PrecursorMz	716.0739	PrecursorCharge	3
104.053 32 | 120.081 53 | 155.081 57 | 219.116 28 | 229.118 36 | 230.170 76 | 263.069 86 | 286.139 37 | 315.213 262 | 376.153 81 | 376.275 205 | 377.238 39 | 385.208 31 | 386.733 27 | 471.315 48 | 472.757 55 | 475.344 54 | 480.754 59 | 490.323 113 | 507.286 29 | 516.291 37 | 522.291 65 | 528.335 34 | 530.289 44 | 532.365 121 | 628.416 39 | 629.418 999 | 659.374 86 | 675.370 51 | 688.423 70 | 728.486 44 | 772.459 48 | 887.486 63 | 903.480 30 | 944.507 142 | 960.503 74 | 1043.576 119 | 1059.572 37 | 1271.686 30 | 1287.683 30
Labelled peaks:
376.275: y1 +K(tmt)
475.344: y2 +V
532.365: y3 +G
629.418: y4 +P
315.213: y4^2
728.486: y5 +V
471.315: b3 +(tmt)-AGI
528.335: b4 +G
659.374: b5 +M
772.459: b6 +L
887.486: b7 +D
944.507: b8 +G
1043.576: b9 +V
1271.686: b11 +LD
155.081: int PG
229.118: int LD
263.069: int DM(ox)
286.139: int LDG
376.153: int LDM(ox)
385.208: int LDGV
104.053: immonium M
230.170: intact tag
Assignment: (tmt)-AGIGMLDGVLDM(ox)VPGVK(tmt)
ID confidence: confident
Precursor mass error: +2.6 ppm; Explained intensity: 75%; Cleavages seen: 13 of 16; Source protein: Uracil phosphoribosyltransferase (upp, A0A6P1ZEZ9); Organism: Oceanidesulfovibrio marinus; Residues the ladder does not order: A1-I3, L10-D11

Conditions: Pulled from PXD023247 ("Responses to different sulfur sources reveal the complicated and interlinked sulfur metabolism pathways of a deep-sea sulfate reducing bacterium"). The origin of the sample is Oceanidesulfovibrio marinus. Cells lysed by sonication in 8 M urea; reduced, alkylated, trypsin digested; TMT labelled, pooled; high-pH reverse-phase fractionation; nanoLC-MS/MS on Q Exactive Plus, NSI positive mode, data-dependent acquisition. Experimental condition: run type: fraction series; strain: CS1; material: cells. Peptides were produced with trypsin as the protease. Instrument: Q Exactive Plus, HCD.